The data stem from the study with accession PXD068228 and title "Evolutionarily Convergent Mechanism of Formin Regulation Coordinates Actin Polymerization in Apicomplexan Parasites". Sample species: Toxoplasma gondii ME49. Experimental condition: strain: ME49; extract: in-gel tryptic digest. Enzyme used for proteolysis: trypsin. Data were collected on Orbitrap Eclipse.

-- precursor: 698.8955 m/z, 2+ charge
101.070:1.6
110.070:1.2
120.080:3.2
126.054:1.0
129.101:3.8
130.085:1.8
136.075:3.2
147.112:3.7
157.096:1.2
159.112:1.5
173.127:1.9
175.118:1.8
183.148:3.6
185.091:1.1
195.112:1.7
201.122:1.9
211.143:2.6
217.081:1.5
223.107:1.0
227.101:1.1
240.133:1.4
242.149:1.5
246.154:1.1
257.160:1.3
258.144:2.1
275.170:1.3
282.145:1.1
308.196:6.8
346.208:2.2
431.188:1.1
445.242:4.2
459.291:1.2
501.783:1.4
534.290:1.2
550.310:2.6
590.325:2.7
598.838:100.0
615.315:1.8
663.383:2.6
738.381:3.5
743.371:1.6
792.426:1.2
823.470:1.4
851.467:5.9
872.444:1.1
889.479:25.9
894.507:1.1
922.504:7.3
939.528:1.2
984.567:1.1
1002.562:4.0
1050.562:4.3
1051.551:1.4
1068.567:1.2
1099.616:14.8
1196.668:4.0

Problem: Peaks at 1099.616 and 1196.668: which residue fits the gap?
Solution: The residue matching the gap of 97.052 is proline (P), residue mass 97.053.

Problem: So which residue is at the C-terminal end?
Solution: Lysine, K.

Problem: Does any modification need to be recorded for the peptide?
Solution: No, there is none to report.

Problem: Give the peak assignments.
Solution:
m/z 147.112: y1+
m/z 275.170: y2+
m/z 346.208: y3+
m/z 459.291: y4+
m/z 663.383: y6+
m/z 792.426: y7+
m/z 889.479: y8+
m/z 445.242: y8++
m/z 1002.562: y9+
m/z 501.783: y9++
m/z 1099.616: y10+
m/z 550.310: y10++
m/z 1196.668: y11+
m/z 598.838: y11++
m/z 201.122: b2+
m/z 129.101: y1-H2O+
m/z 130.085: y1-NH3+
m/z 257.160: y2-H2O+
m/z 258.144: y2-NH3+
m/z 872.444: y8-NH3+
m/z 590.325: y11-NH3++
m/z 173.127: a2+
m/z 157.096: internal-SP-CO
m/z 183.148: internal-PL-CO
m/z 185.091: internal-SP
m/z 195.112: internal-PP
m/z 211.143: internal-PL
m/z 227.101: internal-PE
m/z 282.145: internal-SPP
m/z 308.196: internal-PPL
m/z 534.290: internal-PPLPE
m/z 615.315: internal-PEGFLA
m/z 101.070: Imm-Q
m/z 120.080: Imm-F

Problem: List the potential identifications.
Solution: LSPPLPEGFLAQK
Estimated probability: 99%

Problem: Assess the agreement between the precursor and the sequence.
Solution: The mass error is +0.2 ppm, as the calculated m/z is 698.8954.

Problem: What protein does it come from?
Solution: RecQ-mediated genome instability protein 1 (TGME49_220260, S8F5M1), residues 69 to 81.

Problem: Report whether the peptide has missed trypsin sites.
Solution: No site was missed.

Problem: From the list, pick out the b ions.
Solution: b2.